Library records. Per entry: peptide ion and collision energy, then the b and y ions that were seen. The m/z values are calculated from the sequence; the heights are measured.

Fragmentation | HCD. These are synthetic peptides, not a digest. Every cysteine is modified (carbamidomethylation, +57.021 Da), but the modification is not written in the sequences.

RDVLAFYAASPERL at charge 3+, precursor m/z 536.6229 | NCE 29
132.102	11	y1
257.653	17	y4++
278.166	2	b5++
288.203	5	y2
301.169	9	y5++
351.700	6	b6++
371.204	3	b3
417.246	4	y3
433.232	18	b7++
468.751	12	b8++
484.288	7	b4
504.269	2	b9++
514.298	55	y4
555.325	46	b5
601.330	55	y5
672.367	61	y6
702.393	100	b6
738.883	1	b13++
743.405	40	y7
865.457	34	b7
906.468	9	y8
936.494	15	b8
1007.531	4	b9
1094.563	1	b10

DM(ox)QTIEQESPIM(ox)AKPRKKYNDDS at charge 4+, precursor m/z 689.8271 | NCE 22
263.070	55	b2
391.128	18	b3
492.176	27	b4
560.291	36	y14+++
589.302	36	y15+++
605.260	18	b5
632.316	9	y16+++
675.002	27	y17+++
718.016	45	y18+++
734.303	18	b6
755.711	27	y19+++
789.393	64	y20+++
832.080	82	y21+++
839.933	100	y14++
883.449	55	y15++
947.970	36	y16++

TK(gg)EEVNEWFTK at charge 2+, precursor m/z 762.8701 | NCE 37
147.113	65	y1
248.160	100	y2
344.193	30	b2
395.229	90	y3
473.235	23	b3
581.308	63	y4
602.278	7	b4
701.346	12	b5
710.351	25	y5
824.394	43	y6
923.462	32	y7
944.432	15	b7
1052.505	34	y8
1181.547	67	y9

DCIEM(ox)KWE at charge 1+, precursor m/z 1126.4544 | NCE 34
276.065	100	b2
334.140	18	y2
389.149	46	b3
462.235	45	y3
518.192	59	b4
609.270	13	y4
665.227	13	b5
738.313	7	y5
793.322	4	b6
979.401	12	b7

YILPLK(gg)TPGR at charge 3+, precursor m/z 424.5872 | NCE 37
165.100	12	y3++
175.119	33	y1
232.140	15	y2
277.155	44	b2
329.193	100	y3
336.693	2	y5++
390.239	3	b3
393.235	4	y6++
430.241	69	y4
441.761	32	y7++
487.292	3	b4
672.379	57	y5
785.463	47	y6
882.516	23	y7

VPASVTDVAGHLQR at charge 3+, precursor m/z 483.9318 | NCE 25
197.128	27	b2
268.166	5	b3
277.164	5	y4++
305.675	5	y5++
341.193	5	y6++
390.727	18	y7++
416.262	9	y3
498.765	23	y9++
548.299	14	y10++
553.320	5	y4
591.815	64	y11++
610.342	18	y5
627.333	100	y12++
670.341	9	b7
675.860	68	y13++
681.379	18	y6
895.474	5	y8
996.522	9	y9

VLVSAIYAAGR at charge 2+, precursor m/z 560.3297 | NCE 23
175.119	2	y1
213.160	91	b2
232.140	6	y2
303.178	9	y3
312.228	24	b3
374.215	16	y4
399.260	7	b4
454.253	19	y9++
470.297	15	b5
510.795	4	y10++
537.278	50	y5
583.381	11	b6
650.362	45	y6
721.399	28	y7
746.445	4	b7
808.431	97	y8
817.482	2	b8
888.519	2	b9
907.500	100	y9
1020.584	5	y10

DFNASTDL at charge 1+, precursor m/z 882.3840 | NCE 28
132.102	1	y1
247.129	11	y2
263.103	33	b2
348.177	6	y3
377.146	100	b3
435.209	6	y4
448.183	77	b4
506.246	3	y5
535.215	19	b5
620.289	5	y6
636.262	4	b6
751.289	5	b7

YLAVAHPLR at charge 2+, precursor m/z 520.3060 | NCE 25
175.119	5	y1
261.661	2	y4++
277.155	53	b2
297.180	4	y5++
346.714	14	y6++
348.192	44	b3
382.232	78	y7++
385.256	29	y3
438.774	26	y8++
447.260	12	b4
518.297	8	b5
522.315	45	y4
593.352	64	y5
655.356	13	b6
692.420	33	y6
763.457	100	y7
865.493	2	b8
876.541	4	y8

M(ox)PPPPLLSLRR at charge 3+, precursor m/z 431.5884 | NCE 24
175.119	2	y1
245.095	3	b2
427.782	6	y7++
476.309	33	y8++
524.835	100	y9++
573.361	27	y10++

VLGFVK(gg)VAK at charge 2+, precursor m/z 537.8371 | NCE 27
147.113	3	y1
213.160	25	b2
218.150	2	y2
270.181	5	b3
317.218	2	y3
403.250	2	y6++
417.250	3	b4
431.761	6	y7++
488.303	16	y8++
559.356	8	y4
658.425	12	y5
758.456	1	b6
805.493	7	y6
857.524	1	b7
862.515	100	y7
928.561	2	b8
975.599	12	y8